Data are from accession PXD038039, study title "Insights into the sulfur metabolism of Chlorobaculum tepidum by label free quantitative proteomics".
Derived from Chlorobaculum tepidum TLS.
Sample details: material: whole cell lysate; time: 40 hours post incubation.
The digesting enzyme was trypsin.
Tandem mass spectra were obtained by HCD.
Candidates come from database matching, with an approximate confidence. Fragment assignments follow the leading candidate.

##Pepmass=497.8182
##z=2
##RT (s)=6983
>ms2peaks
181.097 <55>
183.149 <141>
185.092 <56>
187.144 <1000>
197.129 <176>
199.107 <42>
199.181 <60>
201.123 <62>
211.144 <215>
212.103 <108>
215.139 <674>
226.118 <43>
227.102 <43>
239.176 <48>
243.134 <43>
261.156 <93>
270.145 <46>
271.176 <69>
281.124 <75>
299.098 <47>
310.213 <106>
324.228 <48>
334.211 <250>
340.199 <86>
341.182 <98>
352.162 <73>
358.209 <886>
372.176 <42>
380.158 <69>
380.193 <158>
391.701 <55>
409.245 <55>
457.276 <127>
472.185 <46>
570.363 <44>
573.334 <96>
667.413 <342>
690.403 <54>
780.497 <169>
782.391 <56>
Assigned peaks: [(261.16, "y2"), (358.21, "y3"), (457.28, "y4"), (570.36, "y5"), (667.41, "y6"), (334.21, "y6^2+"), (780.50, "y7"), (215.14, "b2"), (340.20, "y3-18"), (341.18, "y3-17"), (197.13, "b2-18"), (310.21, "b3-18"), (187.14, "a2"), (183.15, "int LP-28"), (211.14, "int LP"), (212.10, "int PN"), (324.23, "int ILP")]
Ranking: {"TILPLVPNK": "99%"}
Molecular formula: C47H83N11O12
Calculated mass: 993.6223 Da
Backbone bonds with an ion: 6 of 8
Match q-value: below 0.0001
Protein match: magnesium chelatase (bchH-3, H2VFJ9)
Protein positions: 145-153
Protein's organism: Chlorobaculum tepidum